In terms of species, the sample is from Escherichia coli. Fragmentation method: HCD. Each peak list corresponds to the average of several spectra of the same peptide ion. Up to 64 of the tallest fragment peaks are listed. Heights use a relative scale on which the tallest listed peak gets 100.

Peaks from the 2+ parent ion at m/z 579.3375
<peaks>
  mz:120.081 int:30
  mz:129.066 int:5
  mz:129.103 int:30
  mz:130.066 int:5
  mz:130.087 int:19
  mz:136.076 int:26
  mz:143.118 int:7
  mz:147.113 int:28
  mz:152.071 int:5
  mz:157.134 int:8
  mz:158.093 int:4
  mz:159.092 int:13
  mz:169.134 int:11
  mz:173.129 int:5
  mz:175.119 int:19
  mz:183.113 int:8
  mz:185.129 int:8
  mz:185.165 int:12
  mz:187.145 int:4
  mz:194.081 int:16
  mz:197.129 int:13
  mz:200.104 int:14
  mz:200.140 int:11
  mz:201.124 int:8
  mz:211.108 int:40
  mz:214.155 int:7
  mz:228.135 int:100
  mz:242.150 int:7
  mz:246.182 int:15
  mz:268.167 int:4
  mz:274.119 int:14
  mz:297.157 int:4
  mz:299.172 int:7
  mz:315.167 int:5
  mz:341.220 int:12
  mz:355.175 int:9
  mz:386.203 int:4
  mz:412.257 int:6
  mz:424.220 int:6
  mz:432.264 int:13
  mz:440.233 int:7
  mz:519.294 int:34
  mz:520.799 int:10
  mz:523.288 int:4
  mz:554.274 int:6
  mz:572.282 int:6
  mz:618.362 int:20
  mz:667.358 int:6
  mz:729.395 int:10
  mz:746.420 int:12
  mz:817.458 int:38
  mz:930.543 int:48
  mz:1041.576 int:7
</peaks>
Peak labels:
147.113	y1 +K
246.182	y2 +V
432.264	y3 +W
519.294	y4 +S
618.362	y5 +V
746.420	y6 +Q
817.458	y7 +A
930.543	y8 +L
228.135	b2 +VQ
341.220	b3 +L
412.257	b4 +A
129.103	y1-H2O
130.087	y1-NH3
729.395	y6-NH3
1041.576	y9-NH3
520.799	y9-H2O(2+)
211.108	b2-NH3
523.288	b5-NH3
200.140	a2
157.134	LA-CO internal
185.129	LA internal
200.104	AQ internal
214.155	QL-CO internal
242.150	QL internal
274.119	SW internal
297.157	QVS-H2O internal
299.172	AQV internal
315.167	QVS internal
386.203	AQVS internal
159.092	imm. W
Putative peptide: VQLAQVSWVK, 0.99
Monoisotopic mass: 1156.6604 Da
Cleavages seen: 8 of 9
Stretches of unproven order: V1-Q2